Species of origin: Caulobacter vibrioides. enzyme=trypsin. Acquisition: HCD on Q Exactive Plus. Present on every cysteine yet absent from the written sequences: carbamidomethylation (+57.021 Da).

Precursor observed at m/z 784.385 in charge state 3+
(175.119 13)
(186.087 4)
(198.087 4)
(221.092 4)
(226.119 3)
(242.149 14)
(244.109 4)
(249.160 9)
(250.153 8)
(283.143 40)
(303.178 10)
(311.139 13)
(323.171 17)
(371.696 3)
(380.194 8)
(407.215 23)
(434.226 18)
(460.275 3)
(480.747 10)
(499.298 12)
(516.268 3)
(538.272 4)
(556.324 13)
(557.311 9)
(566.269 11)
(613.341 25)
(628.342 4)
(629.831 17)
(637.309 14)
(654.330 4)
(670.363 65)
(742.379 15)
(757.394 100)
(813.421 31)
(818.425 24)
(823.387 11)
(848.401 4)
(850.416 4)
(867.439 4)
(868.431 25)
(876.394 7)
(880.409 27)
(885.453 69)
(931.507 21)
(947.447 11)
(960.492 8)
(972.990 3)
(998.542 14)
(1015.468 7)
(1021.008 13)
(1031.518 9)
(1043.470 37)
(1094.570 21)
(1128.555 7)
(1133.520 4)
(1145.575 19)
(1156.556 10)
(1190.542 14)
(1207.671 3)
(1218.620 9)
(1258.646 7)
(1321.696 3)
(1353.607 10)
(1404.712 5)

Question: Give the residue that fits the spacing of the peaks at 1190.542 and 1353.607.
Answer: The interval measures 163.065 and matches tyrosine (Y), residue mass 163.063.

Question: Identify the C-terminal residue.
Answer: R (arginine).

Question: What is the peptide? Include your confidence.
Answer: {"FYPPQGWAWGYIQSGGGPVQR": "99%"}

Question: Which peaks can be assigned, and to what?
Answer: 757.394 (y8); 885.453 (y9); 670.363 (y7); 283.143 (a2); 613.341 (y6); 868.431 (y9-NH3); 434.226 (y9-H2O^2); 323.171 (int PPQ); 242.149 (int IQ); 998.542 (y10); 1190.542 (b10); 637.309 (int PPQGWA); 311.139 (b2); 556.324 (y5); 1021.008 (y19^2); 175.119 (y1); 499.298 (y4); 566.269 (int PPQGW); 947.447 (b8); 303.178 (y2); 1353.607 (b11); 1218.620 (y12); 380.194 (a3); 250.153 (y4^2); 1404.712 (y13); 186.087 (int QG); 244.109 (int GW); 221.092 (int GY); 867.439 (y9-H2O); 1133.520 (b9); 226.119 (int PQ)

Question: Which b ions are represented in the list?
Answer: b2, b8, b9, b10 and b11.

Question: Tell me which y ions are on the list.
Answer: y1, y2, y4, y5, y6, y7, y8, y9, y10, y12, y13 and y19.

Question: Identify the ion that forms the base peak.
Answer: m/z 757.394, ion y8, the last 8 residues (SGGGPVQR), charge 1+.

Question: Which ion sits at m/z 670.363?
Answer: That's y7 at m/z 670.363, in other words the last 7 residues (GGGPVQR), charge 1+.